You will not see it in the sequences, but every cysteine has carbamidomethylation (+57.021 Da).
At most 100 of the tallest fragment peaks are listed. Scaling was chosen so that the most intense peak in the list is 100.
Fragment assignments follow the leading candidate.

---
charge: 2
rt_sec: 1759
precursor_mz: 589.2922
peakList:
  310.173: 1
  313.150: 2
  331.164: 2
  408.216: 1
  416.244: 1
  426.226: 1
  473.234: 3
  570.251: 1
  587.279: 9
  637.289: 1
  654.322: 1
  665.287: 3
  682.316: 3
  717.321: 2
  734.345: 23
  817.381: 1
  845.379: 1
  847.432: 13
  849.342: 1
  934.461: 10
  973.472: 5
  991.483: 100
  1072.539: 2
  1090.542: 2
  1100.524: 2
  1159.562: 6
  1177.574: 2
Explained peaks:
- y2 +YK, 310.173
- y3 +Y, 473.234
- y4 +N, 587.279
- y5 +F, 734.345
- y6 +I, 847.432
- y7 +S, 934.461
- y8 +G, 991.483
- y9 +V, 1090.542
- b4, 331.164
- y4-17, 570.251
- y5-17, 717.321
- y8-18, 973.472
- y9-18, 1072.539
- b4-18, 313.150
- b5-18, 426.226
- prec, 1177.574
Best hit: SVGSIFNYYK
Match probability: 99%
PTMs: none
Molecular formula: C56H80N12O16
Calculated mass: 1176.5815 Da
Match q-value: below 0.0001

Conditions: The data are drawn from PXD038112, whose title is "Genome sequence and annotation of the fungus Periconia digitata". Taxonomy: Periconia digitata. Proteomic data were generated to support genome annotation of the fungus Periconia digitata, grown in several liquid media. Mycelium proteins were extracted sequentially with different buffers and analysed by LC-MS/MS. Recorded for this sample: strain: Y3 (CNCM I-4278); material: mycelium. Protease for the digest: trypsin. The instrument was timsTOF Pro.